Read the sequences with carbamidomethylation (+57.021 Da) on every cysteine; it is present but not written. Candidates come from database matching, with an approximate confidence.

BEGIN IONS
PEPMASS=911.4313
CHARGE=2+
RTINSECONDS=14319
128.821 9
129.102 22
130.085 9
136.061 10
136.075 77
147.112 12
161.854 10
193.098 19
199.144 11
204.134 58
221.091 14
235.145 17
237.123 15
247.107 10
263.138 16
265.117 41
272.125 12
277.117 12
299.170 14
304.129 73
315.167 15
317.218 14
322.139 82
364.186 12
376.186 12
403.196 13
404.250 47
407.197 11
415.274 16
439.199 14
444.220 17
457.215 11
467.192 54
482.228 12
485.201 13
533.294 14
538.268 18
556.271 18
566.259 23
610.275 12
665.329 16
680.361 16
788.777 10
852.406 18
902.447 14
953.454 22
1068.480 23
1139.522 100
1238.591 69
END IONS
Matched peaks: y1 (147.112), y2 (204.134), y3 (317.218), y4 (404.250), y5 (533.294), y6 (680.361), y8 (852.406), y9 (953.454), y10 (1068.480), y11 (1139.522), y12 (1238.591), b2 (221.091), b3 (322.139), b4 (485.201), y1-H2O (129.102), y1-NH3 (130.085), b3-H2O (304.129), b4-H2O (467.192), b5-H2O (566.259), b6-H2O (665.329), a2 (193.098), internal VV (199.144), internal YV-CO (235.145), internal YT-CO (237.123), internal YT-H2O (247.107), internal YV (263.138), internal YT (265.117), internal FE (277.117), internal TYV (364.186), Y immonium (136.075)
Sequence: GYTYVVADTGDFESIGK [0.99]
Mods: none
Molecular formula: C82H120N18O29
Calculated mass: 1820.8469 Da
Precursor error: +0.7 ppm
Share of listed intensity explained: 79%
Cleavages seen: 14 of 16
Measured neutral mass: 1820.848 Da
Order not shown by the fragments: G1-Y2, G10-D11

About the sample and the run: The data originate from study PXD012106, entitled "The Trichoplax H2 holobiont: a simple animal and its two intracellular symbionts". Derived from Trichoplax sp. H2. Sample conditions: material: whole animals. Proteins were cut into peptides with trypsin. Acquired on Q Exactive with HCD.